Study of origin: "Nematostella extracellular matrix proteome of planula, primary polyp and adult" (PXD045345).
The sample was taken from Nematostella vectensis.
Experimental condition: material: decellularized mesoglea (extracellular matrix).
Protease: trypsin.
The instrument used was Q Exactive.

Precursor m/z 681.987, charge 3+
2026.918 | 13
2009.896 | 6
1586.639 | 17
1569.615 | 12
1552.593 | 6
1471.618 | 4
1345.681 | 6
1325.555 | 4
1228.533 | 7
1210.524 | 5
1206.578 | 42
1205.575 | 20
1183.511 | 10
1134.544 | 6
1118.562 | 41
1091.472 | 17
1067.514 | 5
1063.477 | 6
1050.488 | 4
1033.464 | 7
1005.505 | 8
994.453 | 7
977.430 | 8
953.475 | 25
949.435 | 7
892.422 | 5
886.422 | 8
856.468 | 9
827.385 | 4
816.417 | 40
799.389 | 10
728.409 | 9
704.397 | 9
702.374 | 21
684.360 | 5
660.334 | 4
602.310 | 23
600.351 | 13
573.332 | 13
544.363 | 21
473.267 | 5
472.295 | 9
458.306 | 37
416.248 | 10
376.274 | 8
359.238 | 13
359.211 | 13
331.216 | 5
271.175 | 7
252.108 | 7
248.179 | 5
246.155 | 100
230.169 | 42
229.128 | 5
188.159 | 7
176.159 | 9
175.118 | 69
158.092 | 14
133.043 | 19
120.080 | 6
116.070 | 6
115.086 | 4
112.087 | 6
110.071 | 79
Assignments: y1+ = 175.118 | y3+ = 359.238 | y4+ = 458.306 | y5+ = 573.332 | y6+ = 702.374 | y7+ = 816.417 | y8+ = 953.475 | y9+ = 1067.514 | b1+ = 416.248 | b2+ = 473.267 | b3+ = 602.310 | b6+ = 977.430 | b7+ = 1091.472 | b8+ = 1228.533 | b10+ = 1471.618 | b11+ = 1586.639 | y1-NH3+ = 158.092 | y2-NH3+ = 271.175 | y6-H2O+ = 684.360 | y9-NH3+ = 1050.488 | b5-H2O+ = 799.389 | b8-H2O+ = 1210.524 | b9-NH3+ = 1325.555 | b11-NH3+ = 1569.615 | a6+ = 949.435 | a7+ = 1063.477 | NH internal = 252.108 | imm. H = 110.071 | imm. R-NH3 = 112.087 | imm. C(cam) = 133.043 | intact tag = 230.169
Likeliest peptide: (tmt)-WGETNC(cam)NHNEDVAIR - 0.99
Calculated mass: 2042.9431 Da
Share of listed intensity explained: 56%
Bonds covered: 11 of 14
Protein: Uncharacterized protein (NEMVEDRAFT_v1g217833, A7SUV6)
Protein positions: 740-754
Observed mass: 2042.939 Da
Order taken from the database: T4-C6, A13-I14